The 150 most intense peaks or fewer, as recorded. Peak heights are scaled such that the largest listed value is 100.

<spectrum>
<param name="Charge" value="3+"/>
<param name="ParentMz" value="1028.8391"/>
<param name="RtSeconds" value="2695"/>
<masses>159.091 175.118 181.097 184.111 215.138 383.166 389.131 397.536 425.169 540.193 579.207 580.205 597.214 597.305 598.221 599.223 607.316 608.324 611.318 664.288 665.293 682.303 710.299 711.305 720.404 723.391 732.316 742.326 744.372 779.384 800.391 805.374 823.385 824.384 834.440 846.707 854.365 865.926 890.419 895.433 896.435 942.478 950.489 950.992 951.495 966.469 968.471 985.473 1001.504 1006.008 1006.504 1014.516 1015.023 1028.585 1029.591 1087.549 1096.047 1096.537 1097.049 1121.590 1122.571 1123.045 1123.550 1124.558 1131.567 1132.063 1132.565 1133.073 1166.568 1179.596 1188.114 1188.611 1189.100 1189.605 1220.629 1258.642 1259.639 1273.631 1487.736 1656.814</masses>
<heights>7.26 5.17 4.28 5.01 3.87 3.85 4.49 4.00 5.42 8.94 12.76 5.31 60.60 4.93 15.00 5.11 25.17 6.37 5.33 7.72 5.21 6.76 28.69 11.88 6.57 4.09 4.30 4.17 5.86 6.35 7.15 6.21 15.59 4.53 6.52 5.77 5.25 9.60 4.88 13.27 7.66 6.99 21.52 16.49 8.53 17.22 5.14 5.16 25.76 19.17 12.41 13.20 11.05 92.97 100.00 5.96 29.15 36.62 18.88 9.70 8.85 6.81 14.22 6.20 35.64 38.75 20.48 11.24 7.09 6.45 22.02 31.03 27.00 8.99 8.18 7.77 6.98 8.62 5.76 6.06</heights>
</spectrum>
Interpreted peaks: y1 (175.12), y5 (607.32), y6 (720.40), y7 (834.44), y10 (1121.59), y11 (1258.64), y14 (1487.74), y14^2 (744.37), y18^2 (950.49), y19^2 (1014.52), y20^2 (1096.05), y21^2 (1131.57), y22^2 (1188.11), b4 (425.17), b5 (540.19), b6 (597.21), b7 (710.30), b8 (823.39), y19-17^2 (1006.01), y20-17^2 (1087.55), y21-18^2 (1122.57), y21-17^2 (1123.05), y22-17^2 (1179.60), b6-18 (579.21), b8-18 (805.37), a2 (181.10), a7 (682.30), internal AHSS (383.17), internal TDDG (389.13), b6-18 M+1 (580.21), b6 M+1 (598.22), b6 M+2 (599.22), y5 M+1 (608.32), b7 M+1 (711.31), b8 M+1 (824.38), y18^2 M+1 (950.99), y18^2 M+2 (951.50), y19-17^2 M+1 (1006.50), y19^2 M+1 (1015.02), y21-17^2 M+1 (1123.55), y21^2 M+1 (1132.06), y21^2 M+2 (1132.57), y21^2 M+3 (1133.07), y22^2 M+1 (1188.61), y11 M+1 (1259.64)
First choice: (pyro)-QPTDDGLLAYQGLNQGTAHSSLNLPFTSR (prob. 0.99)
Formula: C134H206N38O46
Theoretical neutral mass: 3083.4948 Da
Cleavages seen: 15 of 28
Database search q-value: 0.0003
Neutral mass: 3083.495 Da
Residues the ladder does not order: Q1-D4, G12-Q15, G16-A18, S20-L22, P25-S28

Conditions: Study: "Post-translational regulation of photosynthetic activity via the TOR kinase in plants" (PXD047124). The biological material was derived from Nicotiana benthamiana. Recorded for this sample: material: leaf; treatment: biotin labelling; time: 30 min; extract: streptavidin enrichment of biotinylated proteins. Enzyme: trypsin. Mass spectrometer Q Exactive, fragmentation HCD.